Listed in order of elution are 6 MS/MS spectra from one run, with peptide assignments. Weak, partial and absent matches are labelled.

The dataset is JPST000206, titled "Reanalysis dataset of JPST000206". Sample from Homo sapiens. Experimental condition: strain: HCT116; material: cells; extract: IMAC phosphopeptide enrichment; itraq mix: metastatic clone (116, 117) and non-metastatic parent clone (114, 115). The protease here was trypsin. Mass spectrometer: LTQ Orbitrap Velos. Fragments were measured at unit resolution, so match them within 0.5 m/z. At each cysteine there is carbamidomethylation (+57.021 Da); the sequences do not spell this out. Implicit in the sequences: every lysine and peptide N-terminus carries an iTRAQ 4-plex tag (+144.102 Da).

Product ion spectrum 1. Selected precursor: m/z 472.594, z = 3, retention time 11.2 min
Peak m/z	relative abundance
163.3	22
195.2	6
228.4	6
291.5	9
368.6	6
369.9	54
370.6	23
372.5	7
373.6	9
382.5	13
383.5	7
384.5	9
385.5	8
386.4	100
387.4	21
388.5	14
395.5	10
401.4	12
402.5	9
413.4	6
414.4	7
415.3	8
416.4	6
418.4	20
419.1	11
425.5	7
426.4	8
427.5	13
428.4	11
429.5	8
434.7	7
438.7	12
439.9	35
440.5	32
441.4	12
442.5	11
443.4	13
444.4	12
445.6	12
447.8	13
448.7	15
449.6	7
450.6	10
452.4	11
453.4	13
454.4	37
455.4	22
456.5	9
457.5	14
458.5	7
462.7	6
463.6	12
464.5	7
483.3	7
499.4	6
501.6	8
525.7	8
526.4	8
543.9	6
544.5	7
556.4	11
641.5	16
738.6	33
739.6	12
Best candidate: TAS[Phospho]PPPPPKR (confidence 75%) / T[Phospho]ASPPPPPKR (confidence 10%)
Localization is not certain.
Peak assignments for the first candidate:
m/z 386.4: b3-H3PO4
m/z 369.9: y5^2
m/z 439.9: precursor-H3PO4^3
m/z 738.6: y5
m/z 387.4: b3-H3PO4 M+1
m/z 418.4: y6^2
m/z 641.5: y4
m/z 739.6: y5 M+1
m/z 501.6: y8-H3PO4^2
m/z 526.4: y3-H2O
m/z 544.5: y3
m/z 483.3: b4-H3PO4

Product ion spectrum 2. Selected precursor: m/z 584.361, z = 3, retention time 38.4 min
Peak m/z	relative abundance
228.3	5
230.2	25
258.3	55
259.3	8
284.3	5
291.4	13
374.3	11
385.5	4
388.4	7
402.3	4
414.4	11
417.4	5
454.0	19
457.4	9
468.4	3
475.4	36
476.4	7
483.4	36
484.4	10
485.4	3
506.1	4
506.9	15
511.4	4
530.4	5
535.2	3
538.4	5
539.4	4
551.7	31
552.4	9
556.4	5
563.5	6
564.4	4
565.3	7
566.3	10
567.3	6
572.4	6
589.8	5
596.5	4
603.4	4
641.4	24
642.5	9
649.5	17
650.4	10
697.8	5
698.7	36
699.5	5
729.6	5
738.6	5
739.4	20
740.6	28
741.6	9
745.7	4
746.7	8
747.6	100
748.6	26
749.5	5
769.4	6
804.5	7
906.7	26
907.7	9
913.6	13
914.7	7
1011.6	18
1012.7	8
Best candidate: IPLKPS[Phospho]PSKK (confidence 90%) / KIPLKPS[Phospho]PSK (confidence 5%)
The fragments do not clearly separate these candidates.
Matched intensity: 48% | Order not shown by the fragments: P2-L3, P5-S6, P7-S8
Peak assignments for the first candidate:
m/z 747.6: y4 or y9^2
m/z 258.3: b1
m/z 698.7: y9-H3PO4^2 or y8^2
m/z 740.6: b4
m/z 906.7: b6-H3PO4
m/z 230.2: a1
m/z 454.0: b6-H3PO4^2
m/z 1011.6: y6
m/z 913.6: y6-H3PO4
m/z 291.4: y1
m/z 374.3: y4^2
m/z 741.6: b4 M+1
m/z 907.7: b6-H3PO4 M+1
m/z 457.4: y6-H3PO4^2
m/z 1012.7: y6 M+1
m/z 563.5: y2
m/z 729.6: y4-H2O
m/z 468.4: b3

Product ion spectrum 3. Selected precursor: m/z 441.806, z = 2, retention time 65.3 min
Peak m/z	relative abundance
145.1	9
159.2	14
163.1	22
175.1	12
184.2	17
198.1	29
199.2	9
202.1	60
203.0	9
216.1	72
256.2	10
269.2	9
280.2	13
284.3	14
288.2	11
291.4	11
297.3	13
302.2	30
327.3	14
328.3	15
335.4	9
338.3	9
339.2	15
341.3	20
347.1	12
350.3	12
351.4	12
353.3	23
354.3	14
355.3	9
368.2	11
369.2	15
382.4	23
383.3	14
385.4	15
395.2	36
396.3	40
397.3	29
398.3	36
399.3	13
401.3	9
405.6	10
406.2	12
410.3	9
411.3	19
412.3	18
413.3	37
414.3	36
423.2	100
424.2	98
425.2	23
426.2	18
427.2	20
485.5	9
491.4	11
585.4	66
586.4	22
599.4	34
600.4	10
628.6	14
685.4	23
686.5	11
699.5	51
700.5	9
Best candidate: none found

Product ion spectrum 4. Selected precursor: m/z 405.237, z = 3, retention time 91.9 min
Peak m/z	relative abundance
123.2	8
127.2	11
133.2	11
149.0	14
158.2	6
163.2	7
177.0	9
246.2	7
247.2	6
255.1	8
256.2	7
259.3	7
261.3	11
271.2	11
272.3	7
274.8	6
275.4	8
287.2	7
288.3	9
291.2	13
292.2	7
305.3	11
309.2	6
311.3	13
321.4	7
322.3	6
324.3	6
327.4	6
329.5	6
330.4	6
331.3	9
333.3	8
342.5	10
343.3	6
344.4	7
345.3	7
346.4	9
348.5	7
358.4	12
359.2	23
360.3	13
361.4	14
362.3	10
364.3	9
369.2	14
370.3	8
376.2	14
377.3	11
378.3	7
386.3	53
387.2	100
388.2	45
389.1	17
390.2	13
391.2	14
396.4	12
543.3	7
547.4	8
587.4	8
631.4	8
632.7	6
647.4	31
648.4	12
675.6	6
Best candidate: no confident match

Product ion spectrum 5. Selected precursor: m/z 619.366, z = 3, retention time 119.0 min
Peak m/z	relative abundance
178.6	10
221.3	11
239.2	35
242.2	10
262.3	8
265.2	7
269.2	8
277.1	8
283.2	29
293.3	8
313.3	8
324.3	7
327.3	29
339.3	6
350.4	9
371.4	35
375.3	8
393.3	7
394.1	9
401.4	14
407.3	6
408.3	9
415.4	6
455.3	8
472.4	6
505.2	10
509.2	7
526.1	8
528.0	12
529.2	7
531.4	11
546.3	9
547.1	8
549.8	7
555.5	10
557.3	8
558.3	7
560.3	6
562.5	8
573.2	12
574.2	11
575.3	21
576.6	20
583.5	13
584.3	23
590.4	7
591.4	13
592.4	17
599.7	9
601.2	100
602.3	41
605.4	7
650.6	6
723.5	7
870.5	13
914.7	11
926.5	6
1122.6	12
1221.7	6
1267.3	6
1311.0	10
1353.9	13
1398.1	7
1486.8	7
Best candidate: no reliable match

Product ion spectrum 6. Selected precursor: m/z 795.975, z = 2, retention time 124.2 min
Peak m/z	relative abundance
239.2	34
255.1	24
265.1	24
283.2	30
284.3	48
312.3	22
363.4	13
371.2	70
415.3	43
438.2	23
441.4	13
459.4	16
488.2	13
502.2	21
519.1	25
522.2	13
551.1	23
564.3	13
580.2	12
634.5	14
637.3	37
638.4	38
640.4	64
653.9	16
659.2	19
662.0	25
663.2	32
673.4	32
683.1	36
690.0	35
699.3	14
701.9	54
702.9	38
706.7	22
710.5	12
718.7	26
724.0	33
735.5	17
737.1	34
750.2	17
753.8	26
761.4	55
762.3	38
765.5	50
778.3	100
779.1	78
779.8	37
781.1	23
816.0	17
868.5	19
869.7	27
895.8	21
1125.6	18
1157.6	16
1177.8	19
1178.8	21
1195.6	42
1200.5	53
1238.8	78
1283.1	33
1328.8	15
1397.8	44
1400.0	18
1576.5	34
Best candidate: unassigned